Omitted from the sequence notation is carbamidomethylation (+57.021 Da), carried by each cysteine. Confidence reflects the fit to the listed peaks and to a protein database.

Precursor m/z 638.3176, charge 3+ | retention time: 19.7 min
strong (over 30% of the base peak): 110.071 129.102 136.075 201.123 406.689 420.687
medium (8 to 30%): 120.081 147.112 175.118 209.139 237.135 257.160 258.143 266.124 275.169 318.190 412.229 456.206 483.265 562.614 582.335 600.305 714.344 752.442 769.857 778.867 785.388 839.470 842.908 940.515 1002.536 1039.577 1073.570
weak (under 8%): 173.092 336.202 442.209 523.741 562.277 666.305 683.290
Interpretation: DLKECGHAYSGIVAHQK, probability 99%
Modified residues: only the fixed ones | Formula: C82H129N25O26S | Share of listed intensity explained: 75% | Bonds covered: 12 of 16 | Protein match: C-X-C motif chemokine 16 (CXCL16, Q9H2A7) | Position in protein: 98-114 | Protein's organism: Homo sapiens | Measured neutral mass: 1911.931 Da | Residues the ladder does not order: D1-L2, C5-H7, G11-I12
Peaks accounted for: {"129.102": "y1-H2O+", "110.071": "Imm-H", "201.123": "a2+", "420.687": "b7++", "136.075": "Imm-Y", "839.470": "y8+", "412.229": "y3+", "456.206": "b8++", "258.143": "y2-NH3+", "1002.536": "y9+", "842.908": "y15++", "483.265": "y4+", "752.442": "y7+", "582.335": "y5+", "275.169": "y2+", "266.124": "internal HQ", "778.867": "y14++", "769.857": "y14-H2O++", "147.112": "y1+", "1073.570": "y10+", "562.614": "y15+++ M+1", "714.344": "y13++", "257.160": "y2-H2O+", "666.305": "b12++", "562.277": "y15+++"}

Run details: This one is from Homo sapiens. Conditions of this sample: material: urine; clinical group: healthy; extract: protein fraction (ultrafiltration retentate, digested); fraction: fraction 7-9; method: LC-MS/MS, Q Exactive. The experiment used HCD for fragmentation.